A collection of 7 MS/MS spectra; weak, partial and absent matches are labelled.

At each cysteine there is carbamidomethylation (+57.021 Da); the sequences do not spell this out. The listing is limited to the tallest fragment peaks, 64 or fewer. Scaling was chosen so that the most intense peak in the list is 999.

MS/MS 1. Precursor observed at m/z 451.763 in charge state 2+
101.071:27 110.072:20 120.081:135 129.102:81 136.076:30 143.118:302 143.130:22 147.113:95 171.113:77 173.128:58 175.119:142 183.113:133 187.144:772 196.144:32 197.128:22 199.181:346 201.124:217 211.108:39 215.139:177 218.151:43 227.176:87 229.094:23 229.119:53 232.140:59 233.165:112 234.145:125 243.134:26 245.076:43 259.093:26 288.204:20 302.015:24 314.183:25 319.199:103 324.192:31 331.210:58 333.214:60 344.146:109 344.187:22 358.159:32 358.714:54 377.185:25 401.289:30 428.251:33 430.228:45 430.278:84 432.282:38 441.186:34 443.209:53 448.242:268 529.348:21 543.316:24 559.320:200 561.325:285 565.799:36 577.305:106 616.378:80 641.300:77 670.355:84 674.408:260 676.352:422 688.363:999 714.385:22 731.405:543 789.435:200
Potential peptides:
* IIDEVVSK (0.99)
Assigned peaks:
- 129.102: y1-H2O
- 147.113: y1
- 199.181: a2
- 227.176: b2
- 234.145: y2
- 324.192: b3-H2O
- 333.214: y3
- 344.146: int. DEV
- 358.159: int. IDE
- 432.282: y4
- 543.316: y5-H2O
- 561.325: y5
- 676.352: y6
- 789.435: y7

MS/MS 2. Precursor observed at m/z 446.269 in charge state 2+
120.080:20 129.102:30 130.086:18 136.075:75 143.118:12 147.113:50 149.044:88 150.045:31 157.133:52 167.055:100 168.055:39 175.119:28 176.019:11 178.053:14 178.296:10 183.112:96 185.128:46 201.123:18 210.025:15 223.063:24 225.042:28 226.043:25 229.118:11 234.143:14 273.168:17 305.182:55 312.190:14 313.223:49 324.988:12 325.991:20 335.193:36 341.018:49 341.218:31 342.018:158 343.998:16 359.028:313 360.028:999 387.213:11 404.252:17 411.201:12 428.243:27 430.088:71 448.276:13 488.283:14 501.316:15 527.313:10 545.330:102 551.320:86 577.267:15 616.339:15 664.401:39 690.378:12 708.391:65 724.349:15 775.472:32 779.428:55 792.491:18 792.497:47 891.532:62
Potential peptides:
* VLQFVASK (0.75)
* something unlisted (0.25)
Assigned peaks:
- 120.080: immonium F
- 129.102: y1-H2O
- 130.086: y1-NH3
- 147.113: y1
- 234.143: y2
- 305.182: y3
- 313.223: a3
- 341.218: b3
- 404.252: y4
- 488.283: b4
- 551.320: y5
- 891.532: prec

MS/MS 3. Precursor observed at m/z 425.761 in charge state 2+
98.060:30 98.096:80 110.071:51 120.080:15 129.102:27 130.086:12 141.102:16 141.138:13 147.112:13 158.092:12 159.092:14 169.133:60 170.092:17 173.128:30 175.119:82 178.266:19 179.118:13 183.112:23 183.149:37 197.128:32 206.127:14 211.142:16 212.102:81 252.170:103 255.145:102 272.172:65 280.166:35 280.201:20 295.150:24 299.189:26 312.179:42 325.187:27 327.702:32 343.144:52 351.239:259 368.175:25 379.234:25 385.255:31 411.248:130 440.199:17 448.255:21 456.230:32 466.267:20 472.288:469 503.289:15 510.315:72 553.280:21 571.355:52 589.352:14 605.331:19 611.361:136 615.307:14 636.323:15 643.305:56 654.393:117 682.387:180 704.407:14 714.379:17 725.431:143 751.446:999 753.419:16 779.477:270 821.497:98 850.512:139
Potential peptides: no reliable match

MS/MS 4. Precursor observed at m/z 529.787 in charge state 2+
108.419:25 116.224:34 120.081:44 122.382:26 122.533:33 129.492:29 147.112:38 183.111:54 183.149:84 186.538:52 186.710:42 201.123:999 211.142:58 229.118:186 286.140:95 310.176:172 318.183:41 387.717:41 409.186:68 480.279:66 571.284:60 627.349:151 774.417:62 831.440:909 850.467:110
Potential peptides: unassigned

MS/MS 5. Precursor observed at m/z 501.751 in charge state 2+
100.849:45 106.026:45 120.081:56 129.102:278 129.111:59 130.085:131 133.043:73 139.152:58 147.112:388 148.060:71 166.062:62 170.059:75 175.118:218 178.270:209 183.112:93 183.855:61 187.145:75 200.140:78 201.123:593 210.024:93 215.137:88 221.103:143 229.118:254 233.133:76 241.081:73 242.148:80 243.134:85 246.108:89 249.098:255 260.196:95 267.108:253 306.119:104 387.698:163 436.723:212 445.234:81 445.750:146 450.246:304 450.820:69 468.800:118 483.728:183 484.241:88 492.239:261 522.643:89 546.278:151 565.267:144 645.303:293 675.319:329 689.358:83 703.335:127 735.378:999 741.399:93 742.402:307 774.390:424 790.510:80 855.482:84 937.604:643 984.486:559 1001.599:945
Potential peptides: no reliable match

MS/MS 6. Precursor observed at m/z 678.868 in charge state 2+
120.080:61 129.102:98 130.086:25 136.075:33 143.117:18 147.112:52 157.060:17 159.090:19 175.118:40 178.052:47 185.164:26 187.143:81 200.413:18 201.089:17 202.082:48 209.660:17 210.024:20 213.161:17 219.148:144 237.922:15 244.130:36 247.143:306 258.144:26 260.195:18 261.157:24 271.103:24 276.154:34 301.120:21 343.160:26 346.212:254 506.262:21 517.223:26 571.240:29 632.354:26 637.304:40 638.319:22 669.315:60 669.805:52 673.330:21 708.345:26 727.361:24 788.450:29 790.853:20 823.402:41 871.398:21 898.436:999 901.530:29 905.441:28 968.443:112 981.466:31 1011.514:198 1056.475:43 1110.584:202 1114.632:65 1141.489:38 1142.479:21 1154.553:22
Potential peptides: no confident match

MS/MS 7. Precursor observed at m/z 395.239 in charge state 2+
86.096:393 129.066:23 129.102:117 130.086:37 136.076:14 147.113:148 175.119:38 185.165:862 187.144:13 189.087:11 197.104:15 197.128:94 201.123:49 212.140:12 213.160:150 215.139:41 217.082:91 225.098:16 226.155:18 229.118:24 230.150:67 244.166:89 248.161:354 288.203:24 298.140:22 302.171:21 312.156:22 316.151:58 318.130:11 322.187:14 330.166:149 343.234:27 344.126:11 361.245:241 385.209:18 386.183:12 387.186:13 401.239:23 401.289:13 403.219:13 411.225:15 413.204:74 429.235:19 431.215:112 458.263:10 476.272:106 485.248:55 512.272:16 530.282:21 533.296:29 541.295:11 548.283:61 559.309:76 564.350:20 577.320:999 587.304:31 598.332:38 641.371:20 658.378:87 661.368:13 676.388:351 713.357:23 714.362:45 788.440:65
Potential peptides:
* LVTDLTK (0.95)
Assigned peaks:
- 86.096: immonium L/I
- 129.102: y1-H2O
- 130.086: y1-NH3
- 147.113: y1
- 185.165: a2
- 187.144: int. LT-CO
- 189.087: int. TD-CO
- 197.128: int. LT-H2O
- 201.123: int. VT
- 213.160: b2
- 215.139: int. LT
- 217.082: int. TD
- 229.118: int. DL
- 230.150: y2-H2O
- 248.161: y2
- 298.140: int. VTD-H2O
- 312.156: int. TDL-H2O
- 316.151: int. VTD
- 330.166: int. TDL
- 343.234: y3-H2O
- 361.245: y3
- 401.239: a4
- 411.225: b4-H2O
- 429.235: b4
- 431.215: int. TDLT
- 458.263: y4-H2O
- 476.272: y4
- 559.309: y5-H2O
- 577.320: y5
- 658.378: y6-H2O
- 676.388: y6

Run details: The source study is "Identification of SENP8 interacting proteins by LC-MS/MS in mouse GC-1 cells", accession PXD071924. The sample was sourced from Mus musculus. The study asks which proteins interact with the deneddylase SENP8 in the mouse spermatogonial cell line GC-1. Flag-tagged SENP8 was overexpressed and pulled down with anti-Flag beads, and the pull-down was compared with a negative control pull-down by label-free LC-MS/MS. The digestion used trypsin. Instrument used: Orbitrap Fusion Lumos. Charge deconvolution was applied to those fragments whose charge was readable.